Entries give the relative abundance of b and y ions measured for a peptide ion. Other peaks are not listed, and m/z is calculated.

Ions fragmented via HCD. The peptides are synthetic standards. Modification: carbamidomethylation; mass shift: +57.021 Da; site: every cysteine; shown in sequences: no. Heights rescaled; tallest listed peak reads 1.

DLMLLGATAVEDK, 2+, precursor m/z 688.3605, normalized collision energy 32
147.113(0.34) y1,
229.118(1.00) b2,
262.140(0.14) y2,
360.159(0.90) b3,
391.182(0.29) y3,
452.243(0.02) y9²⁺,
473.243(0.33) b4,
490.251(0.10) y4,
561.288(0.13) y5,
574.305(0.01) y11²⁺,
586.327(0.12) b5,
662.336(0.16) y6,
714.385(0.06) b7,
733.373(0.09) y7,
790.394(0.76) y8,
886.470(0.02) b9,
903.478(0.59) y9,
1016.562(0.23) y10,
1147.603(0.09) y11

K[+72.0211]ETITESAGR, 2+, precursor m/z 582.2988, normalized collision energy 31
175.119(0.61) y1,
232.140(0.02) y2,
260.130(0.01) y5²⁺,
303.178(0.11) y3,
330.166(0.36) b2,
367.196(0.01) y7²⁺,
390.210(0.14) y4,
431.214(0.27) b3,
519.252(0.14) y5,
544.298(0.02) b4,
620.300(0.48) y6,
645.345(0.01) b5,
733.384(0.29) y7,
774.388(0.02) b6,
834.432(1.00) y8,
861.420(0.02) b7

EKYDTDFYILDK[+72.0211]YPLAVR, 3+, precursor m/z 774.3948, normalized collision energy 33
175.119(0.22) y1,
258.145(0.06) b2,
274.187(0.03) y2,
278.184(0.12) y5²⁺,
345.224(0.08) y3,
359.716(0.02) y6²⁺,
421.208(0.03) b3,
458.309(0.12) y4,
536.235(0.02) b4,
555.361(1.00) y5,
718.425(0.45) y6,
752.310(0.04) b6,
899.378(0.09) b7,
918.541(0.26) y7,
1033.568(0.47) y8,
1062.442(0.17) b8,
1146.652(0.32) y9,
1175.526(0.09) b9,
1259.736(0.04) y10,
1288.610(0.03) b10,
1403.637(0.06) b11

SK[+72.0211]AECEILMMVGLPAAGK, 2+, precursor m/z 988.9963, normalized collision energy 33
147.113(0.40) y1,
204.134(0.16) y2,
275.171(0.22) y3,
288.155(0.47) b2,
346.208(0.08) y4,
359.193(0.36) b3,
443.261(1.00) y5,
488.235(0.08) b4,
556.345(0.08) y6,
613.367(0.34) y7,
712.435(0.18) y8,
843.476(0.17) y9,
974.516(0.25) y10,
1087.600(0.15) y11

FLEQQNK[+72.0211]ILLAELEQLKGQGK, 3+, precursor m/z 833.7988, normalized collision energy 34
147.113(0.42) y1,
204.134(0.33) y2,
261.160(0.94) b2,
332.193(0.07) y3,
389.214(0.57) y4,
390.202(0.17) b3,
444.251(0.08) y8²⁺,
480.743(0.38) b7²⁺,
500.793(0.15) y9²⁺,
517.309(0.55) y5,
518.261(0.07) b4,
565.314(0.10) y10²⁺,
600.833(0.23) y11²⁺,
630.393(0.32) y6,
657.375(0.22) y12²⁺,
713.917(0.28) y13²⁺,
758.452(0.21) y7,
770.459(0.20) y14²⁺,
887.495(0.59) y8,
927.538(0.10) y16²⁺,
960.479(0.16) b7,
1000.579(0.35) y9,
1055.597(0.12) y18²⁺,
1056.091(0.12) b17²⁺,
1073.563(0.17) b8,
1129.621(0.65) y10,
1176.660(0.11) y20²⁺,
1186.647(0.09) b9,
1200.658(1.00) y11,
1313.742(0.60) y12,
1426.826(0.61) y13,
1539.911(0.18) y14

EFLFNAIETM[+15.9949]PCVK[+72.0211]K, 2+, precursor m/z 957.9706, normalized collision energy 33
147.113(0.22) y1,
277.118(1.00) b2,
347.229(0.40) y2,
390.202(0.31) b3,
446.297(0.13) y3,
722.351(0.11) b6,
835.435(0.04) b7

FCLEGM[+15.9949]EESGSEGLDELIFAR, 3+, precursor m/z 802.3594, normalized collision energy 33
175.119(0.75) y1,
246.156(0.25) y2,
393.224(0.48) y3,
506.309(0.49) y4,
619.393(0.49) y5,
748.435(0.49) y6,
863.462(1.00) y7,
976.546(0.29) y8,
1033.568(0.74) y9,
1162.610(0.15) y10,
1249.642(0.21) y11,
1306.664(0.19) y12,
1393.696(0.17) y13

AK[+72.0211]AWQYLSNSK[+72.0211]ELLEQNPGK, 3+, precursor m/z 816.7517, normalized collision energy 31
147.113(0.62) y1,
151.097(0.06) y3²⁺,
204.134(0.20) y2,
272.160(1.00) b2,
301.187(0.75) y3,
343.198(0.85) b3,
415.230(0.31) y4,
510.761(0.02) b8²⁺,
529.277(0.28) b4,
657.336(0.44) b5,
672.331(0.72) y6,
711.357(0.13) b11²⁺,
775.878(0.14) b12²⁺,
785.415(0.55) y7,
820.399(0.37) b6,
832.420(0.06) b13²⁺,
896.460(0.08) y15²⁺,
898.499(0.57) y8,
953.483(0.22) b15²⁺,
960.489(0.08) y16²⁺,
1020.515(0.02) b8,
1027.542(0.14) y9,
1053.529(0.12) y17²⁺,
1089.047(0.06) y18²⁺,
1151.571(0.07) b19²⁺,
1221.590(0.08) b10,
1227.658(0.42) y10,
1314.690(0.05) y11,
1421.706(0.02) b11

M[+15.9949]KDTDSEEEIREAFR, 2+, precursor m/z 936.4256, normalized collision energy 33
175.119(0.23) y1,
276.138(0.04) b2,
322.187(0.04) y2,
391.165(0.03) b3,
393.224(0.15) y3,
460.751(0.03) y7²⁺,
522.267(0.09) y4,
525.272(0.06) y8²⁺,
589.794(0.02) y9²⁺,
607.239(0.05) b5,
633.310(1.00) y10²⁺,
678.368(0.02) y5,
690.823(0.11) y11²⁺,
741.347(0.96) y12²⁺,
775.836(0.01) b13²⁺,
791.452(0.10) y6,
798.860(0.15) y13²⁺,
862.908(0.11) y14²⁺,
920.495(0.07) y7,
952.356(0.02) b8,
1049.537(0.06) y8,
1081.399(0.02) b9,
1178.580(0.01) y9,
1265.612(0.13) y10,
1380.639(0.02) y11,
1479.627(0.01) b12,
1481.687(0.01) y12,
1596.714(0.01) y13,
1697.732(0.02) b14

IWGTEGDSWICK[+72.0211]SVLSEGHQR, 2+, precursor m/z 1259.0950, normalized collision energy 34
175.119(1.00) y1,
300.171(0.10) b2,
497.258(0.25) y4,
713.333(0.27) y6,
759.331(0.11) b7,
826.417(0.16) y7,
1012.517(0.22) y9,
1212.633(0.12) y10,
1891.890(0.23) b16

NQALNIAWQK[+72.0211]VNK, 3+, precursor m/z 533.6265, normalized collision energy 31
131.081(0.11) y2²⁺,
147.113(0.61) y1,
243.109(0.58) b2,
261.156(0.65) y2,
280.674(0.01) y4²⁺,
314.146(0.52) b3,
360.224(0.38) y3,
427.230(0.48) b4,
437.743(0.13) y6²⁺,
473.261(0.03) y7²⁺,
541.273(0.91) b5,
560.340(0.70) y4,
643.367(0.05) y10²⁺,
654.357(0.63) b6,
678.885(0.03) y11²⁺,
688.399(0.40) y5,
725.394(0.26) b7,
874.478(1.00) y6,
911.473(0.04) b8,
945.515(0.28) y7,
1058.599(0.07) y8,
1239.648(0.01) b10

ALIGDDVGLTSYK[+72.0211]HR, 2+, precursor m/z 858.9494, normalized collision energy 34
175.119(0.28) y1,
185.128(0.28) b2,
298.213(0.04) b3,
312.178(0.12) y2,
355.234(0.04) b4,
470.261(0.02) b5,
512.294(0.09) y3,
517.275(0.05) y8²⁺,
566.809(0.05) y9²⁺,
585.288(0.06) b6,
675.357(0.08) y4,
681.836(0.04) y11²⁺,
684.356(0.03) b7,
710.347(0.07) y12²⁺,
741.378(0.02) b8,
762.389(0.22) y5,
766.889(0.08) y13²⁺,
823.431(0.03) y14²⁺,
863.437(0.44) y6,
976.521(0.17) y7,
1033.542(1.00) y8,
1132.611(0.27) y9,
1247.638(0.21) y10,
1362.665(0.12) y11,
1419.686(0.57) y12,
1532.770(0.10) y13,
1542.780(0.02) b14